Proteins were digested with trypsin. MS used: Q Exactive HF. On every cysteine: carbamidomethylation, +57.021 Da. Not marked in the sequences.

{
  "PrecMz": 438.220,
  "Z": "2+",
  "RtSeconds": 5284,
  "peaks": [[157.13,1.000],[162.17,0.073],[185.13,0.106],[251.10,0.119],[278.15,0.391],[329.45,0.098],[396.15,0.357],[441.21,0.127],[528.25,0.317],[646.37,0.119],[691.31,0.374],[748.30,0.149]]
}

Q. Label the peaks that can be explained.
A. y2 +MK = 278.15, y3 +Y = 441.21, y4 +S = 528.25, y5 +Y = 691.31, b2 +AL = 185.13, a2 = 157.13, YS internal = 251.10

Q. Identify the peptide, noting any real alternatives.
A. ALYSYMK
Assignment confidence: high

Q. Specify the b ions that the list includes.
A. b2.

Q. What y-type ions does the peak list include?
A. y2, y3, y4 and y5.

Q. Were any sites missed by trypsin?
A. None present.

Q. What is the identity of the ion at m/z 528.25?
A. m/z 528.25 = y4; the last 4 residues (SYMK), charge 1+.